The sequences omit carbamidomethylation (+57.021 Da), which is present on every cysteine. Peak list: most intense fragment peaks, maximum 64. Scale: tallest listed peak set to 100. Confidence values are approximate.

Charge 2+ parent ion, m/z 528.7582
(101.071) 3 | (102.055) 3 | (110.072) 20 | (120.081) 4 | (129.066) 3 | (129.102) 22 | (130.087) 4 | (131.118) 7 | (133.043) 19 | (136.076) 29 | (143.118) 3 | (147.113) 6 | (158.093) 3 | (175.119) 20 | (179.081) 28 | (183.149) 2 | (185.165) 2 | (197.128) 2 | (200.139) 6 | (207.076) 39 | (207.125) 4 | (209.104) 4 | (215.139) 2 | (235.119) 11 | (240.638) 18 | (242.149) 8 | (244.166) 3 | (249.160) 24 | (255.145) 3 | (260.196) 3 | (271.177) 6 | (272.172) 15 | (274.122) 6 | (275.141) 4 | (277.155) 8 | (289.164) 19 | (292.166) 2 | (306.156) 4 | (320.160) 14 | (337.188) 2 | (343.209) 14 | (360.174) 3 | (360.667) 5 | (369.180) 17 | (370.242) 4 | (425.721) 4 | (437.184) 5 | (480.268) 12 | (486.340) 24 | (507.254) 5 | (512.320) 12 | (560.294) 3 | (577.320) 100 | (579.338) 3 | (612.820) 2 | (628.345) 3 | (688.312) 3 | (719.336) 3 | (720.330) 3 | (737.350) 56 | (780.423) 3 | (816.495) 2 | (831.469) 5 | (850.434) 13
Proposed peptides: {"(+43.01)-YICPHAPR": "99%"}
Modifications: carbamylation on the N-terminus; Molecular formula: C46H69N15O12S; Matched intensity: 70%; Cleavages seen: 7 of 7; Taxon: Homo sapiens
Peak assignments: immonium H at 110.072, immonium C(cam) at 133.043, immonium Y at 136.076, y1-NH3 at 158.093, y1 at 175.119, a1 at 179.081, b1 at 207.076, internal-PH-CO at 207.125, internal-HA at 209.104, internal-PH at 235.119, y4++ at 240.638, y2-NH3 at 255.145, y2 at 272.172, internal-IC at 274.122, y5++ at 289.164, a2 at 292.166, internal-PHA at 306.156, b2 at 320.160, y3 at 343.209, y6-NH3++ at 360.667, y6++ at 369.180, y7++ at 425.721, y4 at 480.268, y5-NH3 at 560.294, y5 at 577.320, y6-NH3 at 720.330, y6 at 737.350, y7 at 850.434

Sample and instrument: Sample origin: Homo sapiens. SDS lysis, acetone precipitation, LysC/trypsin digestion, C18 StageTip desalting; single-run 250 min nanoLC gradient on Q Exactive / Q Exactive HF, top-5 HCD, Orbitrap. The peptides result from digestion with trypsin. MS/MS fragmentation: HCD.